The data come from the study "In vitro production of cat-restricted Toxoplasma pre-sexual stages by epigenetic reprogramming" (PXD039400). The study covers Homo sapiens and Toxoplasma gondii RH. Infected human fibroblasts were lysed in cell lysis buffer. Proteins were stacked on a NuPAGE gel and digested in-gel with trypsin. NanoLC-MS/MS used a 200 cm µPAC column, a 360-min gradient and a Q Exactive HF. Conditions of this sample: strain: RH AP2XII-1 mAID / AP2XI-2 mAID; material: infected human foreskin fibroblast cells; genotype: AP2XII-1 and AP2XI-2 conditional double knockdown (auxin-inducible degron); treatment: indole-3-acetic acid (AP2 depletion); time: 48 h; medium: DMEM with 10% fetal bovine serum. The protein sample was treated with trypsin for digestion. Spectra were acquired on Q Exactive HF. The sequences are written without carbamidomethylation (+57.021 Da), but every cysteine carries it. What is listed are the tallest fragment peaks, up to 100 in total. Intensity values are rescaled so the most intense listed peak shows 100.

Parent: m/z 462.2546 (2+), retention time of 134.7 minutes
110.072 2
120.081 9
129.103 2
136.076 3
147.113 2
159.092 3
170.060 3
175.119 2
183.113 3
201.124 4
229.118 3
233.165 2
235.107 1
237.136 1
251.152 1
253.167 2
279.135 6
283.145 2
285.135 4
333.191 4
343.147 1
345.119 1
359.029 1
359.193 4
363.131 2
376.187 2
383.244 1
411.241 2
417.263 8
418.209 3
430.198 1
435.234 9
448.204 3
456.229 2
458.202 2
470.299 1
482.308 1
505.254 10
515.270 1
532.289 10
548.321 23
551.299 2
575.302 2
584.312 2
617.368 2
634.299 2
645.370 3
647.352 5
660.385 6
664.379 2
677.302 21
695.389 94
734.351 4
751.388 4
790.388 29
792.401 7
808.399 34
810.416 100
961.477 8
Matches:
* IDFKCLK | 80%
Neutral mass: 922.495 Da
Fragment assignments:
147.11  y1
548.32  y4
695.39  y5
810.42  y6
229.12  b2
376.19  b3
129.10  y1-H2O
792.40  y6-H2O
201.12  a2
120.08  imm. F